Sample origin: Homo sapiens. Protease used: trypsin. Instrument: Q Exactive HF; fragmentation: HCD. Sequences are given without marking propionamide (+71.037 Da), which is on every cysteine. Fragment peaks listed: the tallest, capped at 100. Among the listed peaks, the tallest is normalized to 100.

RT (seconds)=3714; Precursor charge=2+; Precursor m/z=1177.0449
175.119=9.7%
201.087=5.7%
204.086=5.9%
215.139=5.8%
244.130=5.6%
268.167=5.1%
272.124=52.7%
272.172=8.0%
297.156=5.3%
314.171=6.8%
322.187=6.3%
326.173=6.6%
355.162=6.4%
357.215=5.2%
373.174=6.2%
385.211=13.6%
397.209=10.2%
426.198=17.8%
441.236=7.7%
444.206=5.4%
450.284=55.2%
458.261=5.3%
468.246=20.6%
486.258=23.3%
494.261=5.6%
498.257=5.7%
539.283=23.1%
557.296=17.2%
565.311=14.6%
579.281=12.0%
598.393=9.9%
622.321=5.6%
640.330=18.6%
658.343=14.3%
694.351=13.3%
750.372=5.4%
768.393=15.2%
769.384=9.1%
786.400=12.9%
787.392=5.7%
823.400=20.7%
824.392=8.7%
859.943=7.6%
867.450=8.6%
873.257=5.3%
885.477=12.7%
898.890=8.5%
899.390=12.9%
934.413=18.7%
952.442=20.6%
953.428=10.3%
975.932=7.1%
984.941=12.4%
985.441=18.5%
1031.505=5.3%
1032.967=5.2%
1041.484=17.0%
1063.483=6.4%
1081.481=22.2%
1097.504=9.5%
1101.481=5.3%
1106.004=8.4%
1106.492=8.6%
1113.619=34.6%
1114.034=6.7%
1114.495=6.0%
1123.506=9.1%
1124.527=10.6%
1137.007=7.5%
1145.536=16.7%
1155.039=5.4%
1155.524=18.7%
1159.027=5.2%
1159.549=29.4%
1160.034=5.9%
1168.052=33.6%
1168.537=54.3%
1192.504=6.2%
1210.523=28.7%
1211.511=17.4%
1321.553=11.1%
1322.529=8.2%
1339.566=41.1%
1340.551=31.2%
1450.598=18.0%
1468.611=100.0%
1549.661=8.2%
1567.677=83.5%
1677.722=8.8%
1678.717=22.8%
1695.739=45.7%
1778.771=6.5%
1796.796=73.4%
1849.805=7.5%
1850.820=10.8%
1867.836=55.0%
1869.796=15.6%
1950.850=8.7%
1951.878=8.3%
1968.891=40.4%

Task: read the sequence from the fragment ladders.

The 2+ precursor at m/z 1177.0449 corresponds to a neutral mass of 2352.075 Da.

y series, C-terminal end first, starting from the mass of water plus a proton (19.018):
y 450.284: +431.266 = an unassigned stretch
y 565.311: +115.027 = D
y 694.351: +129.040 = E
y 823.400: +129.049 = E
y 952.442: +129.042 = E
y 1081.481: +129.039 = E
y 1210.523: +129.042 = E
y 1339.566: +129.043 = E
y 1468.611: +129.045 = E
y 1567.677: +99.066 = V
y 1695.739: +128.062 = Q
y 1796.796: +101.057 = T
y 1867.836: +71.040 = A
y 1968.891: +101.055 = T
MH+ exceeds the last y ion by 384.19, corresponding to an unassigned stretch

Reading from the N-terminal end, the b series starts at a proton (1.007):
b 272.124: +271.117 = perhaps C(+71.04) + P, or D + R (order unknown)
b 385.211: +113.087 = L/I
b 486.258: +101.047 = T
b 557.296: +71.038 = A
b 658.343: +101.047 = T
b 786.400: +128.057 = Q
b 885.477: +99.077 = V

Reading, N- to C-terminus: <gap 271.117>LTATQVEEEEEEED<gap 431.266> (unresolved stretches are given as masses). Mass does not tell L from I, so L stands for either.

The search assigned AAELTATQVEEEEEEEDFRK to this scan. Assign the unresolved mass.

- AAE: calculated 271.117, observed 271.117
- FRK: calculated 431.264, observed 431.266
Calculated mass 2352.060 Da; observed 2352.075 Da.

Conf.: confident
What each peak is: 201.09 internal-AE; 215.14 internal-LT; 244.13 a3; 272.12 b3; 314.17 internal-AEL; 357.22 a4; 385.21 b4; 450.28 y3; 458.26 a5; 468.25 b5-18; 486.26 b5; 539.28 b6-18; 557.30 b6; 565.31 y4; 640.33 b7-18; 658.34 b7; 694.35 y5; 768.39 b8-18; 769.38 b8-17; 786.40 b8; 823.40 y6; 867.45 b9-18; 885.48 b9; 898.89 y14^2+; 899.39 y14^2+ 13C; 934.41 y15^2+; 952.44 y7; 975.93 y16-18^2+; 984.94 y16^2+; 985.44 y16^2+ 13C; 1032.97 y17-17^2+; 1041.48 y17^2+; 1063.48 y8-18; 1081.48 y8; 1097.50 y18-17^2+; 1106.00 y18^2+; 1168.05 precursor-18^2+; 1168.54 precursor-17^2+; 1192.50 y9-18; 1210.52 y9; 1321.55 y10-18; 1322.53 y10-17; 1339.57 y10; 1450.60 y11-18; 1468.61 y11; 1549.66 y12-18; 1567.68 y12; 1677.72 y13-18; 1678.72 y13-17; 1695.74 y13; 1778.77 y14-18; 1796.80 y14; 1849.81 y15-18; 1850.82 y15-17; 1867.84 y15; 1950.85 y16-18; 1968.89 y16